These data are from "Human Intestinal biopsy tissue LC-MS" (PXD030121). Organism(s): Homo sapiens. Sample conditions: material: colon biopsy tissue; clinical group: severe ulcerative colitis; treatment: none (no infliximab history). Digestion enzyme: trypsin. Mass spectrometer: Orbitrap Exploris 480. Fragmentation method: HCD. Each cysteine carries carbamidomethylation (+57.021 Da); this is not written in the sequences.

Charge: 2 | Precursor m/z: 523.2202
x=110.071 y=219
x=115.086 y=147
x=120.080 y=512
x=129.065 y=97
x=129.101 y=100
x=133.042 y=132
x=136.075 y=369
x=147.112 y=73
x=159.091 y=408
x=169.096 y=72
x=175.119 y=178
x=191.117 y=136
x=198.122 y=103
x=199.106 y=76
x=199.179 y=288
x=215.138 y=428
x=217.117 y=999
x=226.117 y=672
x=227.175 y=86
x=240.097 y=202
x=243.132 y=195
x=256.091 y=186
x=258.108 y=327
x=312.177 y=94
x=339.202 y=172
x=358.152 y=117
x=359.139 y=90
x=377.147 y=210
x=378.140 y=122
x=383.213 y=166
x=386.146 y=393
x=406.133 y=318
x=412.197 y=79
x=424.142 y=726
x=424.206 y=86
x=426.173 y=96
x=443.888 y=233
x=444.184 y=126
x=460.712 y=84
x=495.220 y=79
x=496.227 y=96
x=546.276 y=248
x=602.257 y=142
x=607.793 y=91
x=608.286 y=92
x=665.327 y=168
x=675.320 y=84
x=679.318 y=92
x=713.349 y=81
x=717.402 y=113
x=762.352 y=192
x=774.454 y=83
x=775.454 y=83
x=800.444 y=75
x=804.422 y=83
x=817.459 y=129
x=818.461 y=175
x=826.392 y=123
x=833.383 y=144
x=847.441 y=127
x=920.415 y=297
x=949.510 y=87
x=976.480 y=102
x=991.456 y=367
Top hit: EQWPQCPT 95%
Modifications: only the fixed ones | Formula: C45H64N12O15S | Theoretical neutral mass: 1044.4335 Da | Share of listed intensity explained: 26% | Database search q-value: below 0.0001 | Observed mass: 1044.426 Da | Specificity: one end was not made by the enzyme | Order not shown by the fragments: E1-Q2, P4-Q5, P7-T8
What each peak is: 217.12: y2 | 377.15: y3 | 602.26: y5 | 258.11: b2 | 444.18: b3 | 199.11: y2-H2O | 359.14: y3-H2O | 240.10: b2-H2O | 426.17: b3-H2O | 386.15: internal PQC | 412.20: internal QWP | 133.04: imm(C(cam)) | 159.09: imm(W)